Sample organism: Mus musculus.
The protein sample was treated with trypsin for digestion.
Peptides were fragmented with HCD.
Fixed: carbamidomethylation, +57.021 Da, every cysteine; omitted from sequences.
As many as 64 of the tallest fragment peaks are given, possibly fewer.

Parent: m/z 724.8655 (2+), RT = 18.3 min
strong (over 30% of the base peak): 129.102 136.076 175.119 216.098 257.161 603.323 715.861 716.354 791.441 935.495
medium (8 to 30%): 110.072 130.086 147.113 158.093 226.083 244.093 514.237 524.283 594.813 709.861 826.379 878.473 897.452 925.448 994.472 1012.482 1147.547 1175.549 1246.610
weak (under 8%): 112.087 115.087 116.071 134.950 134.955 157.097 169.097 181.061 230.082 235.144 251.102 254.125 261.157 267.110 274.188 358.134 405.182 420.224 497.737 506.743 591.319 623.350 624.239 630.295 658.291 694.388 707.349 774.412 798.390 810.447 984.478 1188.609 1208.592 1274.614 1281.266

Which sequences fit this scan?
NENRGSPAVSYVR
Assignment confidence: near certain, 99%

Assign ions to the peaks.
175.119: y1 | 274.188: y2 | 524.283: y4 | 623.350: y5 | 694.388: y6 | 791.441: y7 | 878.473: y8 | 935.495: y9 | 603.323: y11^2 | 244.093: b2 | 358.134: b3 | 514.237: b4 | 658.291: b6 | 826.379: b8 | 925.448: b9 | 1012.482: b10 | 506.743: b10^2 | 1175.549: b11 | 1274.614: b12 | 158.093: y1-NH3 | 257.161: y2-NH3 | 420.224: y3-NH3 | 774.412: y7-NH3 | 1188.609: y11-NH3 | 594.813: y11-NH3^2 | 226.083: b2-H2O | 405.182: b8-NH3^2 | 994.472: b10-H2O | 497.737: b10-H2O^2 | 216.098: a2 | 630.295: a6 | 798.390: a8 | 897.452: a9 | 1147.547: a11 | 1246.610: a12 | 715.861: parent-H2O^2 | 716.354: parent-NH3^2 | 169.097: internal PA | 251.102: internal SY | 112.087: imm R-NH3 | 136.076: imm Y

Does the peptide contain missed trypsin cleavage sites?
Missed cleavages: 1; C-terminal to R4.

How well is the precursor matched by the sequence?
The calculated value is m/z 724.8657, and the resulting error is -0.2 ppm.

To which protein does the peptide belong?
Mucin-2 (Fcgbp, E9Q9C6), residues 1301 to 1313.

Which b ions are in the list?
b2, b3, b4, b6, b8, b9, b10, b11 and b12.